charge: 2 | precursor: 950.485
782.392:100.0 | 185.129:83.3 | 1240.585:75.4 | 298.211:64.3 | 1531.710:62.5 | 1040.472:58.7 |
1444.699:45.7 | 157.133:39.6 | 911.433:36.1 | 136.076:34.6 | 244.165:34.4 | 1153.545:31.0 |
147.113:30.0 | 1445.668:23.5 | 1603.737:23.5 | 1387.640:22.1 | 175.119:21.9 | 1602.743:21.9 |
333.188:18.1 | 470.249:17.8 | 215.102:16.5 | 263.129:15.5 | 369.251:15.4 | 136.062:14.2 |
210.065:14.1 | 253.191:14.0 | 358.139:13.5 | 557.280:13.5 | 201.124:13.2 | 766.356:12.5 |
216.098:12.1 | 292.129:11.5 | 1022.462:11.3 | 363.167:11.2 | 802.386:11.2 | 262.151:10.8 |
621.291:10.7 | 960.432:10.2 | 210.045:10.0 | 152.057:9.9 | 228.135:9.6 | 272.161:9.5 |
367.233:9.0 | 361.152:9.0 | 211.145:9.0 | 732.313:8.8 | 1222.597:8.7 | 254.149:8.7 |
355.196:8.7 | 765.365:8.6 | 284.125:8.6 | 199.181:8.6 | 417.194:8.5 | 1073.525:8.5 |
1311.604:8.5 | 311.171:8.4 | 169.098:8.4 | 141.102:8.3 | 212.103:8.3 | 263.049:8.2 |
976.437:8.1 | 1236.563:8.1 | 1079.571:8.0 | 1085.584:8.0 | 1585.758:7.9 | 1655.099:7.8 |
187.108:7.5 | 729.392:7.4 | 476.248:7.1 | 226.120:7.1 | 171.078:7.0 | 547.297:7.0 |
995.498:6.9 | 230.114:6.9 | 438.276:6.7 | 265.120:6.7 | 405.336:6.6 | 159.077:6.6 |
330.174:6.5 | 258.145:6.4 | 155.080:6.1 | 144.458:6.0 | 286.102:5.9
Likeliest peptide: ALLASGFSLEEPQSHASR (prob. 0.99)
Elemental formula: C82H130N24O28
Share of listed intensity explained: 63%
Bonds covered: 15 of 17
Peak identities: 157.133 (a2+), 159.077 (int. AS), 175.119 (y1+), 185.129 (b2+), 201.124 (int. SL), 216.098 (int. QS), 226.120 (int. PQ), 254.149 (int. LAS-H2O), 262.151 (y2+), 272.161 (int. LAS), 292.129 (int. SGF), 298.211 (b3+), 333.188 (y3+), 363.167 (int. ASGF), 369.251 (b4+), 438.276 (b5-H2O+), 470.249 (y4+), 557.280 (y5+), 729.392 (b8-H2O+), 765.365 (y7-NH3+), 766.356 (y14++), 782.392 (y7+), 911.433 (y8+), 1022.462 (y9-H2O+), 1040.472 (y9+), 1153.545 (y10+), 1222.597 (y11-H2O+), 1240.585 (y11+), 1387.640 (y12+), 1444.699 (y13+), 1531.710 (y14+), 1602.743 (y15+), 1603.737 (y15+ M+1)

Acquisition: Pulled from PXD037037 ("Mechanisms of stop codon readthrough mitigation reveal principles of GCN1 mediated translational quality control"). Species listed for the study: Caenorhabditis elegans and Homo sapiens. Enzyme used for proteolysis: trypsin. Precursors were fragmented using HCD; instrument: Q Exactive HF.